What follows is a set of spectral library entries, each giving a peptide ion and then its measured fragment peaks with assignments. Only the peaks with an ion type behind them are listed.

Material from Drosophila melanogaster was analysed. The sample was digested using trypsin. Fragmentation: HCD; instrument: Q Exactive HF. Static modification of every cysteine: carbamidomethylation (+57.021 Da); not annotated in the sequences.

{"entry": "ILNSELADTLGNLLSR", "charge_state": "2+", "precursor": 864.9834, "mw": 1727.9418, "peak_mz": [1502.781, 1388.746, 1301.708, 1172.662, 1059.583, 1042.567, 988.540, 873.514, 772.466, 659.380, 602.367, 540.276, 444.212, 375.237, 341.218, 331.125, 330.167, 312.156, 262.150, 228.134, 227.176, 202.082, 199.181, 175.119], "i": [31, 25, 19, 63, 100, 7, 57, 48, 22, 42, 7, 8, 15, 9, 8, 20, 7, 7, 9, 7, 36, 22, 39, 16], "ion": ["y14", "y13", "y12", "y11", "y10", "y10-NH3", "y9", "y8", "y7", "y6", "y5", "b5-NH3", "internal LNSE", "y3", "b3", "internal NSE", "internal SEL", "internal SEL-H2O", "y2", "internal LN", "b2", "internal NS", "a2", "y1"]}
Assignment confidence: 90%

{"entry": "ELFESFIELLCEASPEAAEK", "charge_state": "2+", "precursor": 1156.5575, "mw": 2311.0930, "peak_mz": [1447.688, 1446.673, 1317.641, 1204.551, 1091.469, 802.395, 731.365, 644.328, 606.283, 588.263, 418.230, 390.199, 243.134, 215.138], "i": [25, 24, 28, 37, 70, 25, 61, 100, 22, 22, 19, 23, 34, 20], "ion": ["y13 isotope", "y13", "y12", "y11", "y10", "y8", "y7", "y6", "b5", "b5-H2O", "y4", "b3", "b2", "a2"]}
Assignment confidence: 99%

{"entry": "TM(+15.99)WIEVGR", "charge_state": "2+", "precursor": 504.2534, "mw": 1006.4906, "peak_mz": [759.415, 573.336, 460.250, 331.207, 249.090, 185.092, 175.119, 159.091, 86.097, 74.061, 72.082], "i": [69, 29, 23, 15, 27, 13, 17, 8, 100, 10, 15], "ion": ["y6", "y5", "y4", "y3", "b2", "b2-CH4SO", "y1", "imm(W)", "imm(L/I)", "a1", "imm(V)"]}
Assignment confidence: 99%